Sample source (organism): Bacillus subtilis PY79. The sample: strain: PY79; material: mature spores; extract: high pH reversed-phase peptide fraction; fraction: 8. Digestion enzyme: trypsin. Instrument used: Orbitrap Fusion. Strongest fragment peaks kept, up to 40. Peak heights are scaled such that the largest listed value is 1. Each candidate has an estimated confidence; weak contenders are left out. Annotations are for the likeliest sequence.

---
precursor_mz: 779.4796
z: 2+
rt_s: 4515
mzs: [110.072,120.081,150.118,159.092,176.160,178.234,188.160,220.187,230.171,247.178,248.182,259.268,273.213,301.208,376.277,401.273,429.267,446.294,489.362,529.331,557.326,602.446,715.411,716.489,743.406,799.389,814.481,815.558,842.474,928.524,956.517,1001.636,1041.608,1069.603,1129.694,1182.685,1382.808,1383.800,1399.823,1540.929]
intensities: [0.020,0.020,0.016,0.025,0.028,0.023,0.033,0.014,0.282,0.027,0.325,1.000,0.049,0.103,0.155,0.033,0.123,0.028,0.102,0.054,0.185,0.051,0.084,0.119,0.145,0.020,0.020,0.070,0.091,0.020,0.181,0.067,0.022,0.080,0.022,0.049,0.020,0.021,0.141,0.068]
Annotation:
376.28,y1 +K(tmt)
489.36,y2 +L
602.45,y3 +I
716.49,y4 +N
815.56,y5 +V
1001.64,y6 +W
1129.69,y7 +Q
301.21,b1 +(tmt)-A
429.27,b2 +Q
557.33,b3 +Q
743.41,b4 +W
842.47,b5 +V
956.52,b6 +N
1069.60,b7 +I
1182.69,b8 +L
273.21,a1
401.27,a2
529.33,a3
715.41,a4
814.48,a5
928.52,a6
1041.61,a7
159.09,W immonium
230.17,tag ion
Peptide: (tmt)-AQQWVNILK(tmt) [confident]
Formula: C67[13C]8H122N16[15N]2O17
Calculated monoisotopic mass: 1556.9444 Da
Precursor error: +0.1 ppm
Bonds covered: 8 of 8
Organism: Bacillus subtilis
Stretches of unproven order: none